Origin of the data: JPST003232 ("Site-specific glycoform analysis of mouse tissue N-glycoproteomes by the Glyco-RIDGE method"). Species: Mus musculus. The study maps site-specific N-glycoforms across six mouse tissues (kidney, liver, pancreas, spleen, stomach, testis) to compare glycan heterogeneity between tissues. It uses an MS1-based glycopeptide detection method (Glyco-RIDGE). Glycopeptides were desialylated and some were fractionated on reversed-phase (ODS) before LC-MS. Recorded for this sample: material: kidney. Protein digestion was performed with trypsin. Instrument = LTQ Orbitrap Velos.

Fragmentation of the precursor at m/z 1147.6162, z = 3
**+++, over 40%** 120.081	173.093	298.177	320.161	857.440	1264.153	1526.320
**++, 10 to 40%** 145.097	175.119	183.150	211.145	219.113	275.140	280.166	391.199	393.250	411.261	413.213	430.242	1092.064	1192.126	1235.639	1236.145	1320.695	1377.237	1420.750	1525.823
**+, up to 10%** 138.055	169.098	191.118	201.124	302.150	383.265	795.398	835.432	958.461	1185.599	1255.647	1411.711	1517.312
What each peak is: 175.119 -> y1 +R; 430.242 -> y4 +PAS; 795.398 -> y7 +YTT; 958.461 -> y8 +Y; 1185.599 -> y10 +NI; 857.440 -> y14^2; 1092.064 -> y19^2; 1192.126 -> y21^2 +SL; 1235.639 -> y22^2 +S; 1264.153 -> y23^2 +G; 1320.695 -> y24^2 +L; 1377.237 -> y25^2 +L; 1420.750 -> y26^2 +S; 1525.823 -> y28^2 +PL; 173.093 -> b2 +TA; 320.161 -> b3 +F; 391.199 -> b4 +A; 413.213 -> y4-17; 1411.711 -> y12-17; 1255.647 -> y23-17^2; 1517.312 -> y28-17^2; 302.150 -> b3-18; 145.097 -> a2; 169.098 -> internal AP; 183.150 -> internal PL-28; 191.118 -> internal AF-28; 201.124 -> internal LS; 211.145 -> internal PL; 219.113 -> internal AF; 280.166 -> internal PLS-18; 298.177 -> internal PLS; 411.261 -> internal PLSL; 120.081 -> F immonium; 1236.145 -> y22^2 isotope; 1526.320 -> y28^2 isotope
Ranking:
1. TAFAPLSLLGSSLGLALDWVSRNIYYTTPASR [99%]
Mods: none | Chemical formula: C158H246N40O46 | Calculated mass: 3439.8140 Da | Precursor mass error: +3.7 ppm | Share of listed intensity explained: 94% | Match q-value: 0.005 | From protein: Low-density lipoprotein receptor-related protein 2 (Lrp2, A2ARV4) | Residues: 1813-1844 | Neutral mass: 3439.827 Da | Residues whose order the peaks leave open: T1-A2, P5-L6, S12-L13, G14-D18, W19-R22, N23-I24, Y26-T28, P29-S31